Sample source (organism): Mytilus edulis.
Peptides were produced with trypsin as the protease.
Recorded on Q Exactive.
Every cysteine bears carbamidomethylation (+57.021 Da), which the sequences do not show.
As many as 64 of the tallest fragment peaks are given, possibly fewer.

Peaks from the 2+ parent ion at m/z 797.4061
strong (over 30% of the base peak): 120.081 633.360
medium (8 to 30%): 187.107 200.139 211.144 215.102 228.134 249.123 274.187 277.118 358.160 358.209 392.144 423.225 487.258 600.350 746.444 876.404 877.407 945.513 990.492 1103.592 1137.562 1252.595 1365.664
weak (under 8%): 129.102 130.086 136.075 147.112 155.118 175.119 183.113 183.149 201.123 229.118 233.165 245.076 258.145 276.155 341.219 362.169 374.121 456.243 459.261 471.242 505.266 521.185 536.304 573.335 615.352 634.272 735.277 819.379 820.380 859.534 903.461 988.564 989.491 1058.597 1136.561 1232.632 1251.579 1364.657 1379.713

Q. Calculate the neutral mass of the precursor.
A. In daltons, 1592.798, from (m/z − 1.00728) × 2.

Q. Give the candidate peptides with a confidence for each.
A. DVFEDELIPLFEK
Reliability: high

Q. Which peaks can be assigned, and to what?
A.
- 120.081: immonium F
- 129.102: y_1-18
- 130.086: y_1-17
- 147.112: y_1
- 183.149: internal IP-28
- 187.107: a_2
- 211.144: internal IP
- 215.102: b_2
- 245.076: internal ED
- 249.123: internal FE-28
- 258.145: y_2-18
- 276.155: y_2
- 277.118: internal FE
- 358.160: internal DEL
- 358.209: internal PLF
- 362.169: b_3
- 374.121: internal EDE
- 392.144: internal FED
- 423.225: y_3
- 471.242: internal DELI
- 521.185: internal FEDE
- 536.304: y_4
- 615.352: y_5-18
- 633.360: y_5
- 735.277: b_6
- 746.444: y_6
- 859.534: y_7
- 988.564: y_8
- 1103.592: y_9
- 1232.632: y_10
- 1379.713: y_11

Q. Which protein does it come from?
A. HNRNPR (MEDL_27876, A0A8S3S6Q1), residues 181 to 193.

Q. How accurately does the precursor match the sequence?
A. That is an error of +0.2 ppm, since the calculated m/z is 797.4060.

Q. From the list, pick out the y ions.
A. y1, y2, y3, y4, y5, y6, y7, y8, y9, y10 and y11.